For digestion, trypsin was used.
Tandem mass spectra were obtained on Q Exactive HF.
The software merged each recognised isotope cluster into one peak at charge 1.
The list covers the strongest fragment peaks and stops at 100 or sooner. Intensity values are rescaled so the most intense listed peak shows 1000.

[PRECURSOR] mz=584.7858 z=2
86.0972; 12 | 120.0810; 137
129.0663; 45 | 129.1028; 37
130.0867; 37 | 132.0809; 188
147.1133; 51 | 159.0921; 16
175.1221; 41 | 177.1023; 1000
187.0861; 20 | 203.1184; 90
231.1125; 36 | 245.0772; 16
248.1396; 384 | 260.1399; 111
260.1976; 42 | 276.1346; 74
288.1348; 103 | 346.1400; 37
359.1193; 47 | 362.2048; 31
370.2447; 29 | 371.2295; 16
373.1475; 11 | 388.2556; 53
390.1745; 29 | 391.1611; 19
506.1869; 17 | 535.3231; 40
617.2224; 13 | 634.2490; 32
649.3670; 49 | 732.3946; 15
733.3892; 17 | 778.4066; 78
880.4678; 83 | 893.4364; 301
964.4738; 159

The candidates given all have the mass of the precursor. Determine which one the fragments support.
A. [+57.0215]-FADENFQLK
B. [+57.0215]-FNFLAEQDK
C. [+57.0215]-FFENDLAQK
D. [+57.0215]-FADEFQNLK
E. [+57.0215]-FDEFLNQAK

It is A, [+57.0215]-FADENFQLK. Number of matched b and y ions: 11 for A, 2 for B, 2 for C, 8 for D and 2 for E.

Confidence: 85%
Fragment ions:
86.10: immonium L/I
120.08: immonium F
129.10: y1-H2O
130.09: y1-NH3
147.11: y1
177.10: a1
245.08: int DE
248.14: a2
260.20: y2
276.13: b2
359.12: int DEN
370.24: y3-H2O
371.23: y3-NH3
373.15: b3-H2O
388.26: y3
390.17: int NFQ
391.16: b3
506.19: int DENF
535.32: y4
617.22: b5-NH3
634.25: b5
649.37: y5
778.41: y6
893.44: y7
964.47: y8